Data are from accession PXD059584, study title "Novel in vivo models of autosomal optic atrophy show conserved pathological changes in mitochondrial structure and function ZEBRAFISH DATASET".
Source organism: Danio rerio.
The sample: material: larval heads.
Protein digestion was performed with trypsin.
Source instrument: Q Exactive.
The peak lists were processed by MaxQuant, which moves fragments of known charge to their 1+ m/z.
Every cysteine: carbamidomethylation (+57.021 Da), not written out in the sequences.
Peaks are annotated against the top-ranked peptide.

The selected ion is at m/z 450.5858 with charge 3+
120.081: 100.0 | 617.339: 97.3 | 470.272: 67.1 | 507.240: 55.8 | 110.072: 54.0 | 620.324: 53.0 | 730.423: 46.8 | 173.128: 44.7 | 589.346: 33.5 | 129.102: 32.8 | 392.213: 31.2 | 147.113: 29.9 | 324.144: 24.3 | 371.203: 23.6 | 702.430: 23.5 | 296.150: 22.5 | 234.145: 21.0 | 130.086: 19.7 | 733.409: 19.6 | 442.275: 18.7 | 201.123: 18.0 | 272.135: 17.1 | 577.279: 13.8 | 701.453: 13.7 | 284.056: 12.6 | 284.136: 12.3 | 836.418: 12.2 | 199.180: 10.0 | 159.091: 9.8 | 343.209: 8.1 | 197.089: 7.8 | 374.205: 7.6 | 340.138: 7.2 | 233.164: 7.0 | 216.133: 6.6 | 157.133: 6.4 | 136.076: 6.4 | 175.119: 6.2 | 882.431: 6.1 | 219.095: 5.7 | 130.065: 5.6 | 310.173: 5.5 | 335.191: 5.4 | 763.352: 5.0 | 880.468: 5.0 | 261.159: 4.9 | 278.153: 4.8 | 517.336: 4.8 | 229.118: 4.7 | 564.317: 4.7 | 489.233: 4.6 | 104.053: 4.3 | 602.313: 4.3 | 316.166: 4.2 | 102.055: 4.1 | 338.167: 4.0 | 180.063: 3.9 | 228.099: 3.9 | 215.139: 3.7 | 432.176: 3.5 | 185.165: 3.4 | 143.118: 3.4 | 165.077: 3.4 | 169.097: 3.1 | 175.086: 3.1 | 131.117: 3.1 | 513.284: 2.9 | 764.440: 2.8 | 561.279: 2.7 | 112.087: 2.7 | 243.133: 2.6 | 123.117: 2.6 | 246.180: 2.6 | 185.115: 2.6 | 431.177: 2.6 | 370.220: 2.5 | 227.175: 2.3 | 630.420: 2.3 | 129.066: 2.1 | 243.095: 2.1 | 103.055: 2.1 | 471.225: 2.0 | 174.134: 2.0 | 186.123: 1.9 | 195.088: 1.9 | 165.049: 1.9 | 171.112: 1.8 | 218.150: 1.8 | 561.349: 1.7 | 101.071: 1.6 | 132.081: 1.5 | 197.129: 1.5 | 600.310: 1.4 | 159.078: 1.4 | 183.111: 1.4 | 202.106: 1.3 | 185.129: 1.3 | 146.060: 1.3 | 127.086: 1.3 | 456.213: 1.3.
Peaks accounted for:
m/z 147.113: y1 +K
m/z 234.145: y2 +S
m/z 335.191: y3 +T
m/z 392.213: y4 +G
m/z 507.240: y5 +D
m/z 620.324: y6 +I
m/z 733.409: y7 +L
m/z 880.468: y8 +F
m/z 272.135: b2 +RD
m/z 371.203: b3 +V
m/z 470.272: b4 +V
m/z 617.339: b5 +F
m/z 730.423: b6 +L
m/z 129.102: y1-H2O
m/z 130.086: y1-NH3
m/z 216.133: y2-H2O
m/z 374.205: y4-H2O
m/z 489.233: y5-H2O
m/z 600.310: b5-NH3
m/z 343.209: a3
m/z 442.275: a4
m/z 589.346: a5
m/z 702.430: a6
m/z 159.078: internal GT
m/z 199.180: internal LI-CO
m/z 201.123: internal ID-CO
m/z 227.175: internal LI
m/z 229.118: internal ID
m/z 233.164: internal FL-CO
m/z 261.159: internal FL
m/z 112.087: R-NH3 immonium
m/z 120.081: F immonium
Candidates:
#1 RDVVFLIDGTSK (prob. 0.99)
Molecular formula: C60H100N16O19; Monoisotopic mass: 1348.7351 Da; Precursor mass error: +0.4 ppm; Share of listed intensity explained: 65%; Cleavages seen: 10 of 11; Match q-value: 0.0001; Taxon: Danio rerio; Measured neutral mass: 1348.736 Da; Order not fixed by the main ion series: R1-D2